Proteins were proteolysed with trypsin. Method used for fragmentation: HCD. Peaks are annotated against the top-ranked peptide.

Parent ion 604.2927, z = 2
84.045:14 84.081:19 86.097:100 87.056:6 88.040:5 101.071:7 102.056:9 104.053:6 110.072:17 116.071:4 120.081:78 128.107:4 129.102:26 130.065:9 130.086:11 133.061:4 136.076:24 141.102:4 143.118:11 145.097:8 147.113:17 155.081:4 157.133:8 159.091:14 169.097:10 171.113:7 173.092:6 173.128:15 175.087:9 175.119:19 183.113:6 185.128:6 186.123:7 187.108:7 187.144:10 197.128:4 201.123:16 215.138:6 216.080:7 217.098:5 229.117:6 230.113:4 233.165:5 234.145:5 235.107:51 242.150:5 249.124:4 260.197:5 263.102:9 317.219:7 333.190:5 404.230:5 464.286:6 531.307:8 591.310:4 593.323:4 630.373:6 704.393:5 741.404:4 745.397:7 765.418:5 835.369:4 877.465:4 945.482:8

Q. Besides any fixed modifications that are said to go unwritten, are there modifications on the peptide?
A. No, there is none to report.

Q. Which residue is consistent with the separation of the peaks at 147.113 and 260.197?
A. The spacing of 113.084 matches leucine or isoleucine (L/I), whose residue mass is 113.084.

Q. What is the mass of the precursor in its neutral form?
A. Take the m/z, subtract 1.00728, multiply what remains by 2, and you get 1206.571 Da.

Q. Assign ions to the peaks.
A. 147.113: y1 +K, 260.197: y2 +L, 317.219: y3 +G, 464.286: y4 +F, 945.482: y8, 263.102: b2 +DF, 129.102: y1-18, 130.086: y1-17, 88.040: a1, 235.107: a2, 143.118: GL-28 internal, 171.113: GL internal, 84.081: K-17 immonium, 86.097: L/I immonium, 87.056: N immonium, 120.081: F immonium, 136.076: Y immonium

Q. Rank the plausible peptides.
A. {"DFGFNYFGLK": 0.99}

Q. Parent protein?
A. Ribonucleoside-diphosphate reductase (EmuJ_000823000, A0A068Y7Z4), residues 157 to 166.

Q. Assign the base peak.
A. The peak at m/z 86.097 is L/I immonium: the immonium ion of leucine or isoleucine.

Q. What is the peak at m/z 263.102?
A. Assignment for m/z 263.102: b2, i.e. the first 2 residues (DF), charge 1+.

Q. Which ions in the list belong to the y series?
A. y1, y2, y3, y4 and y8.